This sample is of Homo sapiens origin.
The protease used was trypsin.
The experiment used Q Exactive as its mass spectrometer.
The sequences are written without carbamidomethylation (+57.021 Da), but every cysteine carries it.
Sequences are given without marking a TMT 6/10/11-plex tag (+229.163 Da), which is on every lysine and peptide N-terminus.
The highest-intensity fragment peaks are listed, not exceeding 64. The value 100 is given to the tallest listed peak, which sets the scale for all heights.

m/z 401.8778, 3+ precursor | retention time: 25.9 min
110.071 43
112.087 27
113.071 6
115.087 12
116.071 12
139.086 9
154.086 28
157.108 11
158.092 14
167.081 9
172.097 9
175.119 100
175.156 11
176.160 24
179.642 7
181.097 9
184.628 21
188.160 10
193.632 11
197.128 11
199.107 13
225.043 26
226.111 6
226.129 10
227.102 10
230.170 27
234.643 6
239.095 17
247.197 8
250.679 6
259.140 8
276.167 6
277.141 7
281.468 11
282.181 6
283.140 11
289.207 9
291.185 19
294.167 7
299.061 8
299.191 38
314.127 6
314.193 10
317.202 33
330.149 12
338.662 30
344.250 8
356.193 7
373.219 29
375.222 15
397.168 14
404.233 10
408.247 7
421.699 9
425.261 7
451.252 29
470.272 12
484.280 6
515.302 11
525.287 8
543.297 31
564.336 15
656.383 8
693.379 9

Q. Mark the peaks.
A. 175.119 = y1; 234.643 = y3++; 291.185 = y4++; 404.233 = y6++; 397.168 = b1; 157.108 = y1-H2O; 158.092 = y1-NH3; 314.193 = y2-NH3; 451.252 = y3-NH3; 226.129 = y3-NH3++; 564.336 = y4-NH3; 693.379 = y5-NH3; 525.287 = b3-H3PO4; 110.071 = Imm-H; 112.087 = Imm-R-NH3; 230.170 = cleaved tag

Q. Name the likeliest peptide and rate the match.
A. S[Phospho]PEIHRR (prob. 99%)

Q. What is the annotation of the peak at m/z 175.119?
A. Peak m/z 175.119 -> y1: the last residue (R), charge 1+.

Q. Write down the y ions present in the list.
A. y1, y3, y4 and y6.

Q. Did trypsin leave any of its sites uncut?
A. The peptide has 1, after R6.